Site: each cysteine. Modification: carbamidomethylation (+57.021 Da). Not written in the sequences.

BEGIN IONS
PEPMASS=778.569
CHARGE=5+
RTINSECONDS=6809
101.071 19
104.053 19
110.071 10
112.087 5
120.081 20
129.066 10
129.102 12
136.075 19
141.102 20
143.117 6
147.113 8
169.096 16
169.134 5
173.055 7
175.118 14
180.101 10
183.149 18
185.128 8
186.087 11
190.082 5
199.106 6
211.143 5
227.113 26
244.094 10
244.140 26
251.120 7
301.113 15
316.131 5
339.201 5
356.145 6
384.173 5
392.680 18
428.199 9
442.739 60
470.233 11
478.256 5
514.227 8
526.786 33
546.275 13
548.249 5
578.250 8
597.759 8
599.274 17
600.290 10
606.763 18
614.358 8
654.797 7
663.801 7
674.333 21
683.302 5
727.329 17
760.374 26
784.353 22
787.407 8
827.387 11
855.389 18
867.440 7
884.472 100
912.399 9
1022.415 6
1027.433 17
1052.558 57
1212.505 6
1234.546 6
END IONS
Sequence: SRPEEQGAGDQGLMFGYATHETDVLM[Oxidation]PAPIQFSHR, probability 70%; or SRPEEQGAGDQGLM[Oxidation]FGYATHETDVLMPAPIQFSHR, probability 25%
Peak identities (first sequence): 175.12: y1, 546.28: y4, 674.33: y5, 787.41: y6, 884.47: y7, 442.74: y7(2+), 478.26: y8(2+), 1052.56: y9, 526.79: y9(2+), 600.29: y10(2+), 244.14: b2, 470.23: b4, 599.27: b5, 727.33: b6, 784.35: b7, 392.68: b7(2+), 855.39: b8, 428.20: b8(2+), 912.40: b9, 1027.43: b10, 514.23: b10(2+), 578.25: b11(2+), 1212.51: b12, 606.76: b12(2+), 867.44: y7-NH3, 227.11: b2-NH3, 384.17: b7-NH3(2+), 597.76: b12-H2O(2+), 654.80: b13-NH3(2+), 129.07: internal GA, 141.10: internal PA-CO, 169.10: internal PA, 173.06: internal GD, 183.15: internal PI-CO, 186.09: internal QG, 211.14: internal PI, 301.11: internal GDQ, 316.13: internal M[Oxidation]PA, 339.20: internal PIQ, 356.15: internal PEE, 101.07: imm(Q), 104.05: imm(M), 110.07: imm(H), 112.09: imm(R-NH3), 120.08: imm(F), 136.08: imm(Y)

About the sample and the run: Proteolysis was carried out with trypsin. The peptide ions were fragmented by HCD; the mass spectrometer was Q Exactive.